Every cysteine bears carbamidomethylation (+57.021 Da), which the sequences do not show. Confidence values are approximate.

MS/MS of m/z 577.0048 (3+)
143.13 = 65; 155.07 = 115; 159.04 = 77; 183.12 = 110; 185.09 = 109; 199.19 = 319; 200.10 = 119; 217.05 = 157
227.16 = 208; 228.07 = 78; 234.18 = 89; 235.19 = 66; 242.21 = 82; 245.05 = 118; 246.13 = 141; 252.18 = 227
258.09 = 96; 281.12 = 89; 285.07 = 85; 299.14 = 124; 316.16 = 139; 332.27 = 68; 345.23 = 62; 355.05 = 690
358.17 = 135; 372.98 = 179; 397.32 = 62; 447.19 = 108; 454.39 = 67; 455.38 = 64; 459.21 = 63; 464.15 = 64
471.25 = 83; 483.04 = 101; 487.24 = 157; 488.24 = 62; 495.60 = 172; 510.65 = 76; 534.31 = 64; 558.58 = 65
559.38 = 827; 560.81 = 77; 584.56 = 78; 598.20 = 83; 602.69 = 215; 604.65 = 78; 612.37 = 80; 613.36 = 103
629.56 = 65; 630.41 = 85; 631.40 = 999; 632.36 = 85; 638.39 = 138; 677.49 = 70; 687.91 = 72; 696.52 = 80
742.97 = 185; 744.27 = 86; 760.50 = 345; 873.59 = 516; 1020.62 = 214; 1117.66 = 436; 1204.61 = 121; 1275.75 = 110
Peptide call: LLQVASPFLEPHLVR[Label:13C(6)15N(4)]
Confidence in the match: confident
Alternatives: none in contention
Precursor error: -2.1 ppm
Intensity explained: 63%
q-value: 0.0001
Protein: Nuclear pore complex protein Nup155 (NUP155, O75694)
Position in protein: 1052-1066
Order not fixed by the main ion series: L13-V14
Assignments:
ion	m/z
y5	631.40
y9²⁺	559.38
b7²⁺ or b3	355.05
y7	873.59
y9	1117.66
y6	760.50
a2	199.19
y10²⁺	602.69
y8	1020.62
b2	227.16
y13-H2O²⁺	742.97
y5²⁺	316.16
y11²⁺	638.39
y10	1204.61
y11	1275.75
y1	185.09
y5-H2O	613.36
y5 M+1	632.36
b11²⁺	598.20
b6	612.37
y12²⁺	687.91
b4	454.39
y11-H2O²⁺	629.56
y4	534.31
y12³⁺	459.21
y3	397.32

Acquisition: Sample source (organism): Homo sapiens. Experimental condition: strain: HEK293 Flp-In T-REx; material: whole cell lysate; medium: SILAC DMEM high glucose with 10% dialyzed FBS; time: 72 h after siRNA transfection; silac mix: TRABD siRNA versus non-targeting siRNA. Proteolysis: trypsin. Precursors were fragmented using HCD; instrument: Orbitrap Ascend. The fragment scans are low resolution (about ±0.5 m/z).